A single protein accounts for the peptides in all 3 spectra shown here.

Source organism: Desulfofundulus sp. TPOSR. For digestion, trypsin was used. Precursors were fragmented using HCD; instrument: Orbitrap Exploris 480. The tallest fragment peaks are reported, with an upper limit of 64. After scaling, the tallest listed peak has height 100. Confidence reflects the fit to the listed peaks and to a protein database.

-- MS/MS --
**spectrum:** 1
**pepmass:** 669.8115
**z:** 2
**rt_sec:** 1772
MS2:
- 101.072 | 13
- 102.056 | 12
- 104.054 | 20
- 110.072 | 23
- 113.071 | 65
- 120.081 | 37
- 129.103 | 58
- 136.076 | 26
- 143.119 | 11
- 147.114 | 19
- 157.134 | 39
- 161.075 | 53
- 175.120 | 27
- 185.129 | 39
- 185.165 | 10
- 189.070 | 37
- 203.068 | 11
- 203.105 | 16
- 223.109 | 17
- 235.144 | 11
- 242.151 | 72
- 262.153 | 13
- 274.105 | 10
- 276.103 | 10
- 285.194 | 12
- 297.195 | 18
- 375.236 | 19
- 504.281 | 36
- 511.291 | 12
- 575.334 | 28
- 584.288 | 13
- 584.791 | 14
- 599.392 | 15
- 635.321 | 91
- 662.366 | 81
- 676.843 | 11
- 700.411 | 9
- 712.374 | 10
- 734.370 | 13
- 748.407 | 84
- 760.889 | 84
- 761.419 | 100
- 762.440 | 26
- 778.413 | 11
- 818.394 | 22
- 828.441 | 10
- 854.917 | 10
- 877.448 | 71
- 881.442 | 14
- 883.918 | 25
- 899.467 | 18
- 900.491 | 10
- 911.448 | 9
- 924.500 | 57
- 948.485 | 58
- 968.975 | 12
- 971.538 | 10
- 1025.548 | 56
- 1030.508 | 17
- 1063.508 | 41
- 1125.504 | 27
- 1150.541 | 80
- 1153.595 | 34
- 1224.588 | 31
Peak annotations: y1 175.120; y2 262.153; y3 375.236; y4 504.281; y5 635.321; y6 748.407; y7 877.448; y8 948.485; y9 1063.508; y10 1150.541; b2 189.070; b3 276.103; a2 161.075; internal-SDA 274.105; imm(E) 102.056; imm(M) 104.054
Matches: {"GMSDAELMELSR": "high, 99%"}

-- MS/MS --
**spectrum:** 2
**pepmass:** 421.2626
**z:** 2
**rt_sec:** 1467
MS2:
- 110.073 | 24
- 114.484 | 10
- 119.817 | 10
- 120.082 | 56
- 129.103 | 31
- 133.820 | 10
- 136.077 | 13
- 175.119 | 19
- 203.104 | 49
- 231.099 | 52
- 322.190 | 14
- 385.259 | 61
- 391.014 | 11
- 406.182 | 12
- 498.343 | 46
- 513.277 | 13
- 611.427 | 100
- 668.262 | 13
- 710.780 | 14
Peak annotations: y1 175.119; y3 385.259; y4 498.343; y5 611.427; b2 231.099; a2 203.104
Matches: {"TEIIPLR": "high, 99%"}

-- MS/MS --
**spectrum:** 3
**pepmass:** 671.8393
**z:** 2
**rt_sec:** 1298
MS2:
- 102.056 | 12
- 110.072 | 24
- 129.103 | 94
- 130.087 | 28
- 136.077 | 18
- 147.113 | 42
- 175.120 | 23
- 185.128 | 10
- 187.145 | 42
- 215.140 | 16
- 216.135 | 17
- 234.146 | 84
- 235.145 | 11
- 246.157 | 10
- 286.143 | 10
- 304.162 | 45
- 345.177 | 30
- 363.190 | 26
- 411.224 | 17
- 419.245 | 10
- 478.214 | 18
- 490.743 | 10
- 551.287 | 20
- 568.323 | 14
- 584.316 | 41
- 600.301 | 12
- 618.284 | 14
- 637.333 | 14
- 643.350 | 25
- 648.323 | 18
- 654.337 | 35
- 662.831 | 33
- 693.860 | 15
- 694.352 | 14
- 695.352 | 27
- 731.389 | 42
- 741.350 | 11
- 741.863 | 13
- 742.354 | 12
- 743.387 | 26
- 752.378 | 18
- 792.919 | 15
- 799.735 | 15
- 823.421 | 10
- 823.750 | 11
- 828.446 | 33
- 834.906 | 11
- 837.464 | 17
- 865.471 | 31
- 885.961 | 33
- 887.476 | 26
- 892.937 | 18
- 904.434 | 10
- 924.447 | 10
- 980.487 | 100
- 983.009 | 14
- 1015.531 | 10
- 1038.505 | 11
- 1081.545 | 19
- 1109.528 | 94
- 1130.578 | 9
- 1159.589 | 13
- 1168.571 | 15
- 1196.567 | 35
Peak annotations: y1 147.113; y2 234.146; y3 363.190; y4 478.214; y6 648.323; y8 924.447; b3 419.245; b5 695.352; b6 752.378; b7 865.471; b8 980.487; b8(2+) 490.743; b9 1109.528; b10 1196.567; y1-H2O 129.103; y1-NH3 130.087; y2-H2O 216.135; y3-H2O 345.177; a2 235.145; a7 837.464; a10 1168.571; parent-H2O(2+) 662.831; internal-GID 286.143; imm(E) 102.056; imm(Y) 136.077
Matches: {"VYRFEGIDESK": "high, 99%"}

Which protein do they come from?
Phosphoribosylformylglycinamidine synthase subunit PurL (purL, A0A1M6J4M5, Desulfofundulus thermosubterraneus).

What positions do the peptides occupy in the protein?
VYRFEGIDESK (43-53), TEIIPLR (166-172), GMSDAELMELSR (173-184).

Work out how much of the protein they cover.
Together they cover 30 out of 957 residues (3%).